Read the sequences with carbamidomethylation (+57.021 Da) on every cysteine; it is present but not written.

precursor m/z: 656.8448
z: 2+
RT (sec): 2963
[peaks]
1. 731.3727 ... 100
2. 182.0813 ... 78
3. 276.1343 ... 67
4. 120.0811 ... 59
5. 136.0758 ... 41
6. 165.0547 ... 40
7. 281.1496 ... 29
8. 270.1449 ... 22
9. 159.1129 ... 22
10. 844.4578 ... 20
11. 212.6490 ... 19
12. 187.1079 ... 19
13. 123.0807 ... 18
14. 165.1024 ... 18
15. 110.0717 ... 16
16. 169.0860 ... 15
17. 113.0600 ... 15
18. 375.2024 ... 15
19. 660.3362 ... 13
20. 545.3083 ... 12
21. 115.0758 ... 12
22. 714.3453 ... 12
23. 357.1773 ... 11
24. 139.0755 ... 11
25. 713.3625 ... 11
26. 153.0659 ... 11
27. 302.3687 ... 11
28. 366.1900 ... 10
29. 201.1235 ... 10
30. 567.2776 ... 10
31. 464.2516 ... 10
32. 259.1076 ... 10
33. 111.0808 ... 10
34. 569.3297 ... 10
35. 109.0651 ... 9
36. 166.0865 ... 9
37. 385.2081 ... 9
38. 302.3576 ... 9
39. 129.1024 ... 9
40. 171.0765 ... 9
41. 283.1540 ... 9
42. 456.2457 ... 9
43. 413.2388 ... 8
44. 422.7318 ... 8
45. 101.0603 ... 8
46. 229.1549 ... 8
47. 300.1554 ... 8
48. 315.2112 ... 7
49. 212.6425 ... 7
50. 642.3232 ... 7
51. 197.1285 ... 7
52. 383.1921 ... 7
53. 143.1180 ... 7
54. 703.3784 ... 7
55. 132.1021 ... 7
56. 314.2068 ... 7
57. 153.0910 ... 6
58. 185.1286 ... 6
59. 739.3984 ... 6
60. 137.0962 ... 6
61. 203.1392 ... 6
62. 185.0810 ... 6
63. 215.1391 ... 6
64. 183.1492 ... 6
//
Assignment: FQVGLDAITSVY
Certainty: 0.99
Elemental formula: C61H93N13O19 | Monoisotopic mass: 1311.6711 Da | Explained intensity: 57% | Bond coverage: 8 of 11 | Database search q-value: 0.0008 | Observed mass: 1311.675 Da | Peptide ends: one end was not made by the enzyme | Stretches of unproven order: F1-Q2, G4-L5, T9-S10
Assigned peaks:
immonium F	120.0811
immonium Y	136.0758
int. SV-CO	159.1129
y1+	182.0813
int. AI	185.1286
int. SV	187.1079
int. IT-H2O	197.1285
int. IT	215.1391
b2-NH3+	259.1076
b2+	276.1343
y2+	281.1496
int. LDA	300.1554
int. GLDA	357.1773
b3+	375.2024
int. VGLD	385.2081
int. LDAI	413.2388
b5+	545.3083
b6-H2O+	642.3232
b6+	660.3362
a7+	703.3784
b7-H2O+	713.3625
b7-NH3+	714.3453
b7+	731.3727
b8+	844.4578

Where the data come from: Taxon: Legionella pneumophila. The sample was digested using trypsin. How were the spectra acquired? On Q Exactive, using HCD.